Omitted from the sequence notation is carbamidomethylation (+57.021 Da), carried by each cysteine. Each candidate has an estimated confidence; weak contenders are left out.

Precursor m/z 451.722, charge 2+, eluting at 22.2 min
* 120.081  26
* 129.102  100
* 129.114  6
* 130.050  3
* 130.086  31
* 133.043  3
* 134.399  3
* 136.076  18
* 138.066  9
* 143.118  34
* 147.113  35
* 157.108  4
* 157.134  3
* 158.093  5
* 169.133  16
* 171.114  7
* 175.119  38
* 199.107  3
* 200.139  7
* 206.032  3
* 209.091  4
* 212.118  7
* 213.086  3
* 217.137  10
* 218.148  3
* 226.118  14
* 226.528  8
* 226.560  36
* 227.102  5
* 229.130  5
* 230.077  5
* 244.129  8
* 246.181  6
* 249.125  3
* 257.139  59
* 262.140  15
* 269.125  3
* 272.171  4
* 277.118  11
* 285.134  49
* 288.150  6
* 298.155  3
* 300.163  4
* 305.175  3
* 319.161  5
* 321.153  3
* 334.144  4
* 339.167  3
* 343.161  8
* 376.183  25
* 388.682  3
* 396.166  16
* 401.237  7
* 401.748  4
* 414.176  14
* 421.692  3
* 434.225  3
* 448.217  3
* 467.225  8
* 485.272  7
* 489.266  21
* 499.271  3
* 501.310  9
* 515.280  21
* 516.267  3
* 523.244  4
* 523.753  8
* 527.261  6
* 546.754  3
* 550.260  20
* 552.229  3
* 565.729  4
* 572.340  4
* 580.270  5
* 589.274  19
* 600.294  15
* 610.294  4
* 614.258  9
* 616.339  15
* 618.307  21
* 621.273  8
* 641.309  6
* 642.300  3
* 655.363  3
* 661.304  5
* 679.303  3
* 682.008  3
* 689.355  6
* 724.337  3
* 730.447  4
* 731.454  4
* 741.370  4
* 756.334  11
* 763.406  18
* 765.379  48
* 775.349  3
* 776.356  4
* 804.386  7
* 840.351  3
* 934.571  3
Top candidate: HFIDQDK
Probability: 55%
Ions assigned: 147.113 is y1 | 262.140 is y2 | 618.307 is y5 | 765.379 is y6 | 285.134 is b2 | 641.309 is b5 | 321.153 is b5^2+ | 756.334 is b6 | 129.102 is y1-H2O | 130.086 is y1-NH3 | 244.129 is y2-H2O | 600.294 is y5-H2O | 257.139 is a2 | 376.183 is FID internal | 120.081 is immonium F
Probable co-eluting peptide: LMRNPEM(+15.99)YER [z=3] - 175.119 is y1 | 467.225 is y3 | 614.258 is y4 | 741.370 is b6 | 840.351 is y6

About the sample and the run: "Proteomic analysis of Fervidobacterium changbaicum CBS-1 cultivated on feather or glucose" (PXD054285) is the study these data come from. The sample was sourced from Fervidobacterium changbaicum. Conditions of this sample: strain: CBS-1; genome: CP026721. The digestion used trypsin. Spectra from Orbitrap Exploris 480.